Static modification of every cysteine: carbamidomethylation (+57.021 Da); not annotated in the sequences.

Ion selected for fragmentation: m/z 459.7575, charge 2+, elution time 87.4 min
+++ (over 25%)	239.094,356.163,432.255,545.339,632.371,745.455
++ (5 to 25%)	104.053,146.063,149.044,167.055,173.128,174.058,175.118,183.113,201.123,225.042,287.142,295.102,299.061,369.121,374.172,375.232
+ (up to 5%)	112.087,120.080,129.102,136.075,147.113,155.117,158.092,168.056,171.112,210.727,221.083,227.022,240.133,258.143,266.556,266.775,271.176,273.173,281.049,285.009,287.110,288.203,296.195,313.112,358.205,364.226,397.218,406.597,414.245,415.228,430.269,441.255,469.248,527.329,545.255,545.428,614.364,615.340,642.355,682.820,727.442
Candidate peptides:
1. (ac)-MLSIGSLR (99%)
Formula: C39H71N11O12S
Monoisotopic mass: 917.5004 Da
Mass error: +0.0 ppm
Matched intensity: 74%
Backbone bonds with an ion: 7 of 7
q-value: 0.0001
Observed mass: 917.500 Da
Order taken from the database: none
Assignments: 104.053 -> imm M, 112.087 -> imm R-NH3, 146.063 -> a1+, 158.092 -> y1-NH3+, 171.112 -> int IG, 173.128 -> int LS-CO, 174.058 -> b1+, 175.118 -> y1+, 183.113 -> int LS-H2O, 201.123 -> int LS, 240.133 -> int SIG-H2O, 258.143 -> int SIG, 271.176 -> y2-NH3+, 273.173 -> y5++, 287.142 -> b2+, 288.203 -> y2+, 356.163 -> b3-H2O+, 358.205 -> y3-NH3+, 364.226 -> y7-H2O++, 374.172 -> b3+, 375.232 -> y3+, 414.245 -> y4-H2O+, 415.228 -> y4-NH3+, 432.255 -> y4+, 469.248 -> b4-H2O+, 527.329 -> y5-H2O+, 545.339 -> y5+, 614.364 -> y6-H2O+, 615.340 -> y6-NH3+, 632.371 -> y6+, 727.442 -> y7-H2O+, 745.455 -> y7+

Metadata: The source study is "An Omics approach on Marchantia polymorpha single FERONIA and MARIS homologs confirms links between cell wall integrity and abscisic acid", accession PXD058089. The biological source of the sample is Marchantia polymorpha. Conditions of this sample: run type: fraction series; material: thallus with rhizoids; pooled conditions: Tak-1, Tak-2, Mpfer-1, Mpmri-1; extract: strong cation exchange fractionation; fraction: SCX fraction 5. The digesting enzyme was trypsin. Acquisition: HCD on Q Exactive Plus.